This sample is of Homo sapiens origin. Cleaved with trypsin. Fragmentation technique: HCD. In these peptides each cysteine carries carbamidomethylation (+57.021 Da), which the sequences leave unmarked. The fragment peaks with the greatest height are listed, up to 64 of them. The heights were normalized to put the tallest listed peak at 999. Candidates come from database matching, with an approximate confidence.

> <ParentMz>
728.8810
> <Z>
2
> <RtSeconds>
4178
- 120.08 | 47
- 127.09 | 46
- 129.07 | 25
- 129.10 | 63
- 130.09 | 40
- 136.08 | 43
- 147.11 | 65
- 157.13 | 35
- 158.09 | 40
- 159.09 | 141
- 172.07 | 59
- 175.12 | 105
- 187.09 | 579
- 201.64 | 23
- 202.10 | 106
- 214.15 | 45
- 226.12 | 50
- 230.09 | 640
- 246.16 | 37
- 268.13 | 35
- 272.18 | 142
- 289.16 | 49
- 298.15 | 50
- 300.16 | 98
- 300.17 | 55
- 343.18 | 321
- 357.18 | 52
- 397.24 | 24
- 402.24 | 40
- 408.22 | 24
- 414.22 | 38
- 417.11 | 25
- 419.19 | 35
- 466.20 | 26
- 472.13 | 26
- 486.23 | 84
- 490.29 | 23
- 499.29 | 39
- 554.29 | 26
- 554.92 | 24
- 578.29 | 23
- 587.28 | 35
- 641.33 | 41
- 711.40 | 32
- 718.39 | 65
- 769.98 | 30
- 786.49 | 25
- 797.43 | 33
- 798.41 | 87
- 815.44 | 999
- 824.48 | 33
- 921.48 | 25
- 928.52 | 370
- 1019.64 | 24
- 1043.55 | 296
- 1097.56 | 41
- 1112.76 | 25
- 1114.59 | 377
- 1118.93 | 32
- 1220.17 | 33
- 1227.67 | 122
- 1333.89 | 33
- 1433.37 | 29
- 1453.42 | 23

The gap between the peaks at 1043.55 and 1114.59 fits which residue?
A residue mass of 71.04, that of alanine (A), matches the observed gap of 71.04.

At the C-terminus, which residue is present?
Arginine, R.

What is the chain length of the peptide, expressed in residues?
The peptide is 12 residues long.

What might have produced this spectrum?
[+43.0058]-WIADLPSTQLNR (99%)

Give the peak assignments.
y1-17	158.09
immonium W	159.09
y1	175.12
a1	202.10
b1	230.09
y2	289.16
internal IAD	300.16
b2	343.18
y3	402.24
y7^2+	408.22
b3	414.22
internal PSTQLN	641.33
y6	718.39
y7-18	797.43
y7-17	798.41
y7	815.44
y8	928.52
y9	1043.55
y10-17	1097.56
y10	1114.59
y11	1227.67

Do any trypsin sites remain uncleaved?
No missed cleavages.